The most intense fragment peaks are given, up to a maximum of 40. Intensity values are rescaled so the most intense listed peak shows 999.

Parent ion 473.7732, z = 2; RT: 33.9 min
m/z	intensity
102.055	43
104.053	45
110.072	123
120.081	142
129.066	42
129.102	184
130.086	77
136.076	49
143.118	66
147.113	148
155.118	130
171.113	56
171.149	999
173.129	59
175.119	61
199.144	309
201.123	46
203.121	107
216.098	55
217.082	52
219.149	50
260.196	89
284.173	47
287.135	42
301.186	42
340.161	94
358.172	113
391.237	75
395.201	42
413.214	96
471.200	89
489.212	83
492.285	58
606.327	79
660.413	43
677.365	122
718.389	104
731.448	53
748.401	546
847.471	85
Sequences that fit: {"VVAANTMLK": "99%"}
Calculated monoisotopic mass: 945.5317 Da
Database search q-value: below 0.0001
Neutral mass: 945.532 Da
Order not fixed by the main ion series: none
Fragment matches: y1 at 147.113, y2 at 260.196, y3 at 391.237, y4 at 492.285, y5 at 606.327, y6 at 677.365, y7 at 748.401, y8 at 847.471, b2 at 199.144, y1-H2O at 129.102, y1-NH3 at 130.086, a2 at 171.149, int VA-CO at 143.118, int VA at 171.113, int NT at 216.098, int ANT at 287.135, int AANT at 358.172, imm(M) at 104.053

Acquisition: The specimen is from Drosophila melanogaster. Enzyme used for proteolysis: trypsin. For these measurements the instrument was Q Exactive and fragmentation was done by HCD.